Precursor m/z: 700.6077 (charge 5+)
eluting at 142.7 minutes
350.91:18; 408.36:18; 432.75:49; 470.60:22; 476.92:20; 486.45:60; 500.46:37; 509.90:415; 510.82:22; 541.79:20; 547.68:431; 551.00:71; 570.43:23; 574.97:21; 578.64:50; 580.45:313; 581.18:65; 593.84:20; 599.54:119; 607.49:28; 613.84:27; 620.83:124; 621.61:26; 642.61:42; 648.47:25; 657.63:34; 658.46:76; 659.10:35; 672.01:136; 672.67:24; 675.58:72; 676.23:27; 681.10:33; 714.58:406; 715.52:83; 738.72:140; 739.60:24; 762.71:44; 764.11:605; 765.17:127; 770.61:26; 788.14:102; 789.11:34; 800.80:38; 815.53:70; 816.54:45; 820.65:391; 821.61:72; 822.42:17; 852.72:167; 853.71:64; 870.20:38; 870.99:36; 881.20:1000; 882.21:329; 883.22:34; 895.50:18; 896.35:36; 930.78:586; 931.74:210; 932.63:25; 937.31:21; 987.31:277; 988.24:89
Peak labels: 620.83 = y16³⁺, 714.58 = b10²⁺, 738.72 = y12²⁺, 764.11 = b11²⁺, 788.14 = y13²⁺, 815.53 = y7, 816.54 = y7 M+1, 820.65 = b12²⁺, 852.72 = y14²⁺, 881.20 = y15²⁺, 930.78 = y16²⁺, 987.31 = y17²⁺
Peptide: (+229.16)-K(+229.16)IPTGAEASNVLVGEVDFLERPIIAFVR, 99%
Modified residues: a TMT 6/10/11-plex tag on the N-terminus and a TMT 6/10/11-plex tag on K1
Matched intensity: 51%
Bonds covered: 8 of 27
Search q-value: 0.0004
Protein: Sodium bicarbonate cotransporter 3 (SLC4A7, Q9Y6M7)
Organism: Homo sapiens

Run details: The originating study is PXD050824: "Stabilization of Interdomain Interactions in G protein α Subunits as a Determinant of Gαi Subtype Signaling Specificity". Sample origin: Homo sapiens. Digest: trypsin. Fragment spectra were generated by CID and measured on Orbitrap Fusion. Expect fragment mass errors of up to 0.5 m/z.